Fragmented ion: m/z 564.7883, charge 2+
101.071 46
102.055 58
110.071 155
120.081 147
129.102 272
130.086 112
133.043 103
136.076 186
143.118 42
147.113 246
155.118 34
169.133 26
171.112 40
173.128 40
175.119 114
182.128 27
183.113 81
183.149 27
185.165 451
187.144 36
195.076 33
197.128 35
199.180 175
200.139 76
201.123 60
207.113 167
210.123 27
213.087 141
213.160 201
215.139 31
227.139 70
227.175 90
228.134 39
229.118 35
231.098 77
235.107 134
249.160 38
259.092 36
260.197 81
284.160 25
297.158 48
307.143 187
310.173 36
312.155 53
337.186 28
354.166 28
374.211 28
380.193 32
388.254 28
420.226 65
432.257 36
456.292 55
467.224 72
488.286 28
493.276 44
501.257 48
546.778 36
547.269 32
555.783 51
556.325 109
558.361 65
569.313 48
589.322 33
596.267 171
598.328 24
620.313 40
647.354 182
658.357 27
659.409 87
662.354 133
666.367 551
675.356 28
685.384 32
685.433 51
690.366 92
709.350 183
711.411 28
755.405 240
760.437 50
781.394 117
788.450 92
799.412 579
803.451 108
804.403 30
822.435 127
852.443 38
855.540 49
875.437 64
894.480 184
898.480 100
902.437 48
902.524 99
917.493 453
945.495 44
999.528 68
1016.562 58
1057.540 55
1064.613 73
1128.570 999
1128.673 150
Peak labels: 110.071 H immonium, 136.076 Y immonium, 175.119 y1, 207.113 a2, 235.107 b2, 432.257 y4, 555.783 precursor-H2O²⁺, 569.313 y5, 666.367 y6, 781.394 y7, 894.480 y8, 1057.540 y9, 1128.570 precursor
Candidate peptides:
* AYLDPHLSGR, 85%
PTMs: none | Elemental formula: C50H77N15O15 | Calculated mass: 1127.5724 Da | Backbone bonds with an ion: 7 of 9 | Neutral mass: 1127.562 Da | Termini: one end was not made by the enzyme | Stretches of unproven order: L7-G9

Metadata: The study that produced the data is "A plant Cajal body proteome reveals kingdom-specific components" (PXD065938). Derived from Nicotiana benthamiana. Enzyme used for proteolysis: trypsin. The software merged each recognised isotope cluster into one peak at charge 1.